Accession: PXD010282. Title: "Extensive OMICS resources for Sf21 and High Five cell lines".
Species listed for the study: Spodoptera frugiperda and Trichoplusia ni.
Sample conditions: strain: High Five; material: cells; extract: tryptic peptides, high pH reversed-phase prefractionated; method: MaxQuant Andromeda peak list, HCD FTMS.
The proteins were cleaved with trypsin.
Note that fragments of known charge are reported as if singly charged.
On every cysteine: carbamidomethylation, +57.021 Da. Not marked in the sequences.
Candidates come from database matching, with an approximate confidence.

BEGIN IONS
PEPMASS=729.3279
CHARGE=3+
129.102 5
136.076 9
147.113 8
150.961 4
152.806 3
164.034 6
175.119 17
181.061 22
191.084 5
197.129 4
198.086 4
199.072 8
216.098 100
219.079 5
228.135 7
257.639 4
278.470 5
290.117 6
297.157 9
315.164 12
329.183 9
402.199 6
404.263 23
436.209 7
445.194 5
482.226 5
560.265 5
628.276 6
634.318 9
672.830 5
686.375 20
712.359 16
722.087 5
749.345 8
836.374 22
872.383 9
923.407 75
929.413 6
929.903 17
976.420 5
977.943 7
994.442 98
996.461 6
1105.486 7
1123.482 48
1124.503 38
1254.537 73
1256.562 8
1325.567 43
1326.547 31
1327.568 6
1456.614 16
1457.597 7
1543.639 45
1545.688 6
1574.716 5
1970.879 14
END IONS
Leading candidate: SQLNSLSMAMEASSDDDTKR
Match confidence: firm, 99%
Chemical formula: C85H144N26O37S2
Theoretical neutral mass: 2184.9627 Da
Share of listed intensity explained: 73%
From protein: Immunoglobulin-binding protein 1 (LOC113496598, A0A7E5VU46)
Residues: 170-189
Neutral mass: 2184.962 Da
What each peak is:
m/z 175.119: y1
m/z 191.084: SM-CO internal
m/z 198.086: b2-H2O
m/z 199.072: b2-NH3
m/z 216.098: b2
m/z 219.079: SM internal
m/z 228.135: LN internal
m/z 290.117: SMA internal
m/z 297.157: LNS-H2O internal
m/z 315.164: LNS internal
m/z 329.183: b3
m/z 402.199: NSLS internal
m/z 404.263: y3
m/z 634.318: y5
m/z 712.359: b7-H2O
m/z 749.345: y6
m/z 836.374: y7
m/z 872.383: y16²⁺
m/z 923.407: y8
m/z 929.413: y17²⁺
m/z 994.442: y9
m/z 1105.486: y10-H2O
m/z 1123.482: y10
m/z 1254.537: y11
m/z 1325.567: y12
m/z 1456.614: y13
m/z 1543.639: y14
m/z 1970.879: y18